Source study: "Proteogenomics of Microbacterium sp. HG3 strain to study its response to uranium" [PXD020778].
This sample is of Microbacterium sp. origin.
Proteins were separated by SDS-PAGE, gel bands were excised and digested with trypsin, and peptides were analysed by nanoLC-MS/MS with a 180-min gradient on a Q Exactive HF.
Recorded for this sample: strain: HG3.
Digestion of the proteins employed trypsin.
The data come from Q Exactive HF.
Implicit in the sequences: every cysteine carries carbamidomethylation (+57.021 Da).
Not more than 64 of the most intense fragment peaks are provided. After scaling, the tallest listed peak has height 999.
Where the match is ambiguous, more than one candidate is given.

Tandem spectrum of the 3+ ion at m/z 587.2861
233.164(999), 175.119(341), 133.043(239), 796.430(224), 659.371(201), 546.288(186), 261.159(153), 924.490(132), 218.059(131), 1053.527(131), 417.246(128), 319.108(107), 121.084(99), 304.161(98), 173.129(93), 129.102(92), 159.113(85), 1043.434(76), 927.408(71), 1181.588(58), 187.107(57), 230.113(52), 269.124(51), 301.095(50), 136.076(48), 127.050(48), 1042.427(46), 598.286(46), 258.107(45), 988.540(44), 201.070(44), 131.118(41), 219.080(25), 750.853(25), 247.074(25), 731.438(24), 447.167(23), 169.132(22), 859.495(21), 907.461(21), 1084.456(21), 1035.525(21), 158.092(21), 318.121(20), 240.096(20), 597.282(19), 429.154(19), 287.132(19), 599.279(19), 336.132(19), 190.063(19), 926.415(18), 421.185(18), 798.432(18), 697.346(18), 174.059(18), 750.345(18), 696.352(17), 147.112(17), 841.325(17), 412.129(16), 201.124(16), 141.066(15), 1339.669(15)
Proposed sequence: FICGTQEQHLELER (prob. 99%)
Mods: only the fixed ones | Calculated monoisotopic mass: 1758.8359 Da | Error: +0.3 ppm | Matched intensity: 73% | Source protein: 2-amino-3-ketobutyrate coenzyme A ligase (kbl, A0AAD3X5W5) | Residues: 80-93
Peak labels: 133.043: Imm-C(cam), 158.092: y1-NH3, 175.119: y1, 190.063: internal-CG-CO, 218.059: internal-CG, 230.113: internal-TQ, 233.164: a2, 240.096: internal-QE-H2O, 258.107: internal-QE, 261.159: b2, 287.132: y2-NH3, 301.095: internal-CGT-H2O, 304.161: y2, 319.108: internal-CGT, 417.246: y3, 421.185: b3, 447.167: internal-CGTQ, 546.288: y4, 659.371: y5, 750.345: y12(2+), 750.853: y12(2+) M+1, 796.430: y6, 907.461: y7-NH3, 924.490: y7, 1035.525: y8-H2O, 1053.527: y8, 1084.456: b9-NH3, 1181.588: y9, 1339.669: y11